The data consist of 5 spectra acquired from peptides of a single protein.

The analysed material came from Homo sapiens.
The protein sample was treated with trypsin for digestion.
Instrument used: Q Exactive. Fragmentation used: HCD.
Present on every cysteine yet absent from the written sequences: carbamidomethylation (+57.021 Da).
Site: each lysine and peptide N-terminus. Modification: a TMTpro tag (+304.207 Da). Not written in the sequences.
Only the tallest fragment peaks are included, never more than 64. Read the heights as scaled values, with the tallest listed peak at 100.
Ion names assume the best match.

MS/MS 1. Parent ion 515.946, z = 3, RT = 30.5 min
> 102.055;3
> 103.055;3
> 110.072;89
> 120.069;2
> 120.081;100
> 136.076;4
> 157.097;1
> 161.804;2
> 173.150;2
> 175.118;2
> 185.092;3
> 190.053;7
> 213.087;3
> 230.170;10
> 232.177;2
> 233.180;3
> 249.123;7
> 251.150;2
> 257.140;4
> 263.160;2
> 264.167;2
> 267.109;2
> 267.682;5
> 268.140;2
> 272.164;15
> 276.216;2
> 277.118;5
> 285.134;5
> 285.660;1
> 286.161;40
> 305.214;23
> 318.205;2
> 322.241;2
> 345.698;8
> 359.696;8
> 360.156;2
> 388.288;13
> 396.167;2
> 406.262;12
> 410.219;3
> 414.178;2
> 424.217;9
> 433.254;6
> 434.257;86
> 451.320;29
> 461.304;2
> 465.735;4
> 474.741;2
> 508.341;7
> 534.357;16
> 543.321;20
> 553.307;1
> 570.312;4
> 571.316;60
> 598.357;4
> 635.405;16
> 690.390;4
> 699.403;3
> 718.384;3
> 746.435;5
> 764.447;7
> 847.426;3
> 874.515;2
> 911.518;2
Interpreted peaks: 451.320 y1 +K, 598.357 y2 +M(+15.99), 699.403 y3 +T, 434.257 b1 +E, 571.316 b2 +H, 286.161 b2²⁺, 718.384 b3 +F, 359.696 b3²⁺, 847.426 b4 +E, 424.217 b4²⁺, 474.741 b5²⁺ +T, 534.357 y2-CH4SO, 635.405 y3-CH4SO, 764.447 y4-CH4SO, 911.518 y5-CH4SO, 553.307 b2-H2O, 465.735 b5-H2O²⁺, 406.262 a1, 543.321 a2, 690.390 a3, 249.123 int(FE-CO), 257.140 int(HF-CO), 277.118 int(FE), 285.134 int(HF), 396.167 int(HFE-H2O), 414.178 int(HFE), 102.055 immonium E, 110.072 immonium H, 120.081 immonium F, 305.214 whole tag
Call: EHFETM(+15.99)K
Match probability: 98%

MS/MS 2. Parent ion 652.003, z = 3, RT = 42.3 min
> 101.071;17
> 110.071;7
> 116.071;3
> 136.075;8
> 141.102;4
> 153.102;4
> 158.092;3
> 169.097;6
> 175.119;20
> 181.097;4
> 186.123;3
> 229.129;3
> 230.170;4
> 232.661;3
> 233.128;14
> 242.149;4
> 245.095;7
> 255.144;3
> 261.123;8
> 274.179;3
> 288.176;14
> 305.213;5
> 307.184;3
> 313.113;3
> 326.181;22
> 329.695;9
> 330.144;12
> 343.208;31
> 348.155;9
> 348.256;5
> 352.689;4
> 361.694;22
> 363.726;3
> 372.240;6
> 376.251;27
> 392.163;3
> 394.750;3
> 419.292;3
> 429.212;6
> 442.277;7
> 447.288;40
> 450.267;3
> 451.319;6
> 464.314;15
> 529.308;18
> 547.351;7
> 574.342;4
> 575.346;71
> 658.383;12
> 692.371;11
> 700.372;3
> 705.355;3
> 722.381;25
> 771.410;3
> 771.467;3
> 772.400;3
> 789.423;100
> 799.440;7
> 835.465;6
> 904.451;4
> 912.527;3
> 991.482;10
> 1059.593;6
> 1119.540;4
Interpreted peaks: 175.119 y1 +R, 343.208 y3 +PA, 442.277 y4 +V, 529.308 y5 +S, 692.371 y6 +Y, 789.423 y7 +P, 904.451 y8 +D, 991.482 y9 +S, 1119.540 y10 +Q, 376.251 b1 +A, 447.288 b2 +A, 575.346 b3 +Q, 722.381 b4 +M(+15.99), 835.465 b5 +L, 158.092 y1-NH3, 229.129 y2-NH3, 326.181 y3-NH3, 771.410 y7-H2O, 772.400 y7-NH3, 658.383 b4-CH4SO, 705.355 b4-NH3, 771.467 b5-CH4SO, 348.256 a1, 419.292 a2, 547.351 a3, 141.102 int(PA-CO), 169.097 int(PA), 233.128 int(PY-CO), 242.149 int(LQ), 261.123 int(PY), 330.144 int(PYS-H2O), 348.155 int(PYS), 101.071 immonium Q, 136.075 immonium Y, 305.213 whole tag
Call: AAQM(+15.99)LQSDPYSVPAR
Match probability: 99%

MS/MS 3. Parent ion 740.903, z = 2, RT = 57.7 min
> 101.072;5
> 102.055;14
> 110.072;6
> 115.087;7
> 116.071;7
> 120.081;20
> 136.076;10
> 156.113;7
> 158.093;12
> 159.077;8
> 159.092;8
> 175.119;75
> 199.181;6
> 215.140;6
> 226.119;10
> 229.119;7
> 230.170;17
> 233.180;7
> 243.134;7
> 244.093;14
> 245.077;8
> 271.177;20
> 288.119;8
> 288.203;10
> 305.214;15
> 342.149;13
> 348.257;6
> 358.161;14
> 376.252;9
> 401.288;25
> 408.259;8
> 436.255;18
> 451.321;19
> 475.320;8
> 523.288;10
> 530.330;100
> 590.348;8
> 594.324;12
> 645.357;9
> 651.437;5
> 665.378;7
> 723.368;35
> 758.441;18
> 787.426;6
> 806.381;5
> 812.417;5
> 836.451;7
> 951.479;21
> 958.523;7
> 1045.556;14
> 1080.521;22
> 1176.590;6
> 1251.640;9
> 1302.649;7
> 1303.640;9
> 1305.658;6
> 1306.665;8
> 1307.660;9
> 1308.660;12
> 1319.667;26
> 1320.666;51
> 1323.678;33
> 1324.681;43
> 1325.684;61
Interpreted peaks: 175.119 y1 +R, 288.203 y2 +I, 401.288 y3 +I, 530.330 y4 +E, 645.357 y5 +N(+0.98), 758.441 y6 +I, 958.523 y8 +AE, 1045.556 y9 +S, 436.255 b1 +M, 523.288 b2 +S, 594.324 b3 +A, 723.368 b4 +E, 836.451 b5 +I, 951.479 b6 +N(+0.98), 1080.521 b7 +E, 158.093 y1-NH3, 271.177 y2-NH3, 408.259 a1, 159.077 int(SA), 215.140 int(EI-CO), 229.119 int(IN(+0.98)), 243.134 int(EI), 245.077 int(N(+0.98)E), 288.119 int(SAE), 358.161 int(EIN(+0.98)), 102.055 immonium E, 305.214 whole tag
Call: MSAEIN(+0.98)EIIR
Match probability: 99%

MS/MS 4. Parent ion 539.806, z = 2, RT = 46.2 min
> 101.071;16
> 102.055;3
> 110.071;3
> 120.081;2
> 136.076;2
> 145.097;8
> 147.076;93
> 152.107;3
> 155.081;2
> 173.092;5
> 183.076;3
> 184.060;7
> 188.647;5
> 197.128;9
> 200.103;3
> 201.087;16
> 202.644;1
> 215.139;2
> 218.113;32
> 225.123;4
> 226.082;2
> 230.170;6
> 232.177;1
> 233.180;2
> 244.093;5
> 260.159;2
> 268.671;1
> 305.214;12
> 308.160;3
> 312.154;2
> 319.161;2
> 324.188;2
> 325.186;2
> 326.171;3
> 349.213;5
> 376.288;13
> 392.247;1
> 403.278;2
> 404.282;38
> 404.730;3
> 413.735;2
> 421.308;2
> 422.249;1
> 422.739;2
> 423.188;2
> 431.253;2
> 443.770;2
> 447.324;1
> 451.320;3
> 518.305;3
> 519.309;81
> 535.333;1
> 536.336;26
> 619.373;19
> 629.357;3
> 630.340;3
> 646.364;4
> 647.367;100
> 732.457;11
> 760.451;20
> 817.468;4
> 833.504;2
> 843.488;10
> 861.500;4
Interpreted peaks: 147.076 y1 +Q, 218.113 y2 +A, 319.161 y3 +T, 404.282 b1 +V, 519.309 b2 +D, 647.367 b3 +Q, 760.451 b4 +L, 861.500 b5 +T, 200.103 y2-H2O, 201.087 y2-NH3, 629.357 b3-H2O, 630.340 b3-NH3, 843.488 b5-H2O, 376.288 a1, 619.373 a3, 732.457 a4, 833.504 a5, 145.097 int(TA-CO), 155.081 int(TA-H2O), 173.092 int(TA), 197.128 int(LT-H2O), 215.139 int(LT), 244.093 int(DQ), 101.071 immonium Q, 305.214 whole tag
Call: VDQLTAQ
Match probability: 99%

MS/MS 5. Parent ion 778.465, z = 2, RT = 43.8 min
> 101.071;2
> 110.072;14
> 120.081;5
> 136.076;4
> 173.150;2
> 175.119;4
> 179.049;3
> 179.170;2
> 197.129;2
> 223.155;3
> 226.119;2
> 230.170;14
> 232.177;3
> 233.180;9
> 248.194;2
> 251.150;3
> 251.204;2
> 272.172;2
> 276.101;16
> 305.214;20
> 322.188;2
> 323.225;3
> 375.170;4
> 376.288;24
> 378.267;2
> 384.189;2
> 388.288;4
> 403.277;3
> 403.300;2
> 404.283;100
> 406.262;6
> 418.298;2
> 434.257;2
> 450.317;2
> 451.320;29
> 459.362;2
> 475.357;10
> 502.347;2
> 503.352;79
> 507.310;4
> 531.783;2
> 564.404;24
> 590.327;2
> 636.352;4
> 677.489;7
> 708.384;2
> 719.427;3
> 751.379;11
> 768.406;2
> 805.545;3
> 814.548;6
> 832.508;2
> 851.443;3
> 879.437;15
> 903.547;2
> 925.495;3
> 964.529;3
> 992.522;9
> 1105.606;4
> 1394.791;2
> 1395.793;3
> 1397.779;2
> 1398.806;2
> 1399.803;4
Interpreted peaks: 451.320 y1 +K, 564.404 y2 +L, 677.489 y3 +I, 805.545 y4 +Q, 403.277 y4²⁺, 406.262 b1 +T, 507.310 b2 +T, 636.352 b3 +E, 751.379 b4 +D, 879.437 b5 +Q, 992.522 b6 +I, 1105.606 b7 +L, 903.547 y5-NH3, 378.267 a1, 851.443 a5, 964.529 a6, 101.071 immonium Q, 305.214 whole tag
Call: TTEDQILK
Match probability: 99%

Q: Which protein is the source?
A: Vinculin (VCL, P18206).

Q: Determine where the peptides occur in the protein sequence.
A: TTEDQILK (64-71), AAQMLQSDPYSVPAR (91-105), MSAEINEIIR (237-246), VDQLTAQ (548-554), EHFETMK (693-699).

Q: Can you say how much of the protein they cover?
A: In residues: 47 of 1134, or 4%.